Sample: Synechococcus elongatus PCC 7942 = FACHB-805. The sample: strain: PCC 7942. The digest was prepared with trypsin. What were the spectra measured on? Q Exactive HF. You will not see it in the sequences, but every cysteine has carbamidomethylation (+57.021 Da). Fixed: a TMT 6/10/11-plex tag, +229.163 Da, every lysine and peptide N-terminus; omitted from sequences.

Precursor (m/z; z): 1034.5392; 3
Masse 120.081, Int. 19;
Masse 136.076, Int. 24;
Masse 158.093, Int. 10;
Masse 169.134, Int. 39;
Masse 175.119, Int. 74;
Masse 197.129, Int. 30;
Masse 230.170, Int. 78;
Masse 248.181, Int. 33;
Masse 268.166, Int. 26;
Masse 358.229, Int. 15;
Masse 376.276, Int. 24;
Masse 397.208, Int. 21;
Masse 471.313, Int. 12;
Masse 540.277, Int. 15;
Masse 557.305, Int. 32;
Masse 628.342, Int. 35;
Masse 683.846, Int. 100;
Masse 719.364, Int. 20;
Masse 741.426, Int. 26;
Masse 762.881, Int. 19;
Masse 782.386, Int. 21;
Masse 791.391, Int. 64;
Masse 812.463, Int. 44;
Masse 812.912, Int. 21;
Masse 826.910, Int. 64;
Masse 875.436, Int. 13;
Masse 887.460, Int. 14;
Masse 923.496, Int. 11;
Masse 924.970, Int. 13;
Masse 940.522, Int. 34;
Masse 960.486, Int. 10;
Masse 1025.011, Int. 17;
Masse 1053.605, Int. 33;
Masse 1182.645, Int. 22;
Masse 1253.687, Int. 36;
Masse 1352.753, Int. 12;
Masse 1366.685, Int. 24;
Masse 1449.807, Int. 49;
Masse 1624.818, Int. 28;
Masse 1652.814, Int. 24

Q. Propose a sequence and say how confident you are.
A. SYRPEELFDASGAPVAELQAIAPIGDR [99%]

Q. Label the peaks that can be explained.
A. y1 = 175.119; y5 = 557.305; y6 = 628.342; y7 = 741.426; y8 = 812.463; y9 = 940.522; y10 = 1053.605; y11 = 1182.645; y12 = 1253.687; y13 = 1352.753; y14 = 1449.807; b9 = 1366.685; b9++ = 683.846; b10++ = 719.364; b11++ = 762.881; b12++ = 791.391; b13 = 1652.814; b13++ = 826.910; b14++ = 875.436; b15++ = 924.970; b16++ = 960.486; b17++ = 1025.011; y1-NH3 = 158.093; y5-NH3 = 540.277; y9-NH3 = 923.496; b12-H2O++ = 782.386; a13 = 1624.818; internal-PV-CO = 169.134; internal-PV = 197.129; internal-APV = 268.166; internal-PVAE = 397.208; Imm-F = 120.081; Imm-Y = 136.076; tag ion = 230.170

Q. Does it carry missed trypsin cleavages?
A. Zero.

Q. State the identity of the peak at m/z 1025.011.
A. m/z 1025.011 is identified as b17++, representing the first 17 residues (SYRPEELFDASGAPVAE), charge 2+.